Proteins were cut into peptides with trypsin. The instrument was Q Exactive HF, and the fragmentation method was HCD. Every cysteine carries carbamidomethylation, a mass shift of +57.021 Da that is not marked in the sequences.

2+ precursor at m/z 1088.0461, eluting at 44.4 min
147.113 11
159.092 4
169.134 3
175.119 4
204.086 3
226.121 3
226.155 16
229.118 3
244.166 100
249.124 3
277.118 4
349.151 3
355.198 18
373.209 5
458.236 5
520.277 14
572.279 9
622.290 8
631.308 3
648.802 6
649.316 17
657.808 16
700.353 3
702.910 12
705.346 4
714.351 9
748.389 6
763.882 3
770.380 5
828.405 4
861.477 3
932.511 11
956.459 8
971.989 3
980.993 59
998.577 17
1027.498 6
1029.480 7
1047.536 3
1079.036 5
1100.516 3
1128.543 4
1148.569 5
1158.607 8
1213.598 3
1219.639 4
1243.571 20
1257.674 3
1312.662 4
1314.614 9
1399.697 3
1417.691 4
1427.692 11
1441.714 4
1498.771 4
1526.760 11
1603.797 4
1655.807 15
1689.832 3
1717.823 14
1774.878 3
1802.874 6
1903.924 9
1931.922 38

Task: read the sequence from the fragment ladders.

Precursor m/z 1088.0461 at 2+ works out to 2174.078 Da neutral mass.

Stepping through the y ions from the C-terminus, beginning from water plus a proton (19.018):
y1 147.113: +128.095 = K
y2 244.166: +97.053 = P
y3 373.209: +129.043 = E
y4 520.277: +147.068 = F
y5 649.316: +129.039 = E
y6 748.389: +99.073 = V
y7 861.477: +113.088 = L/I
y8 932.511: +71.034 = A
y9 1047.536: +115.025 = D
y 1603.797: +556.261 = a gap (residues unknown)
Gap between the last y ion and the whole peptide (MH+): 571.29 = a gap (residues unknown)

Reading the b ions from the N-terminus, with a proton (1.007) as the start:
b 458.236: +457.229 = a gap (residues unknown)
b 572.279: +114.043 = N
b 770.380: +198.101 = tentatively P + T, order unknown
b 956.459: +186.079 = W
b 1027.498: +71.039 = A
b 1128.543: +101.045 = T
b 1243.571: +115.028 = D
b 1314.614: +71.043 = A
b 1427.692: +113.078 = L/I
b 1526.760: +99.068 = V
b 1655.807: +129.047 = E
b 1802.874: +147.067 = F
b 1931.922: +129.048 = E
Interval from the last b ion to the full peptide (MH+ less H2O): 225.15 = tentatively K + P, order unknown

Sequence with mass gaps: [457.229]N[198.101]WATDALVEFEPK. Leu and Ile weigh the same, so both are written L.

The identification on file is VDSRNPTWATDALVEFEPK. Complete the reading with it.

Gap 457.229 -> VDSR (457.228)
Gap 198.101 -> PT (198.100)
Peptide mass: 2174.064 Da (calculated).

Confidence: very strong, 99%
Marked peaks: 147.113 (y1), 159.092 (immonium W), 226.155 (y2-H2O), 229.118 (int VE), 244.166 (y2), 249.124 (int EF-CO), 277.118 (int EF), 355.198 (y3-H2O), 373.209 (y3), 458.236 (b4), 520.277 (y4), 572.279 (b5), 622.290 (b11^2), 631.308 (y5-H2O), 648.802 (b12-H2O^2), 649.316 (y5), 657.808 (b12^2), 705.346 (b13-H2O^2), 714.351 (b13^2), 748.389 (y6), 763.882 (b14^2), 770.380 (b7), 828.405 (b15^2), 861.477 (y7), 932.511 (y8), 956.459 (b8), 971.989 (y17-H2O^2), 980.993 (y17^2), 1027.498 (b9), 1047.536 (y9), 1079.036 (prec-H2O^2), 1128.543 (b10), 1243.571 (b11), 1314.614 (b12), 1399.697 (a13), 1427.692 (b13), 1498.771 (a14), 1526.760 (b14), 1603.797 (y14), 1655.807 (b15), 1774.878 (a16), 1802.874 (b16), 1903.924 (a17), 1931.922 (b17)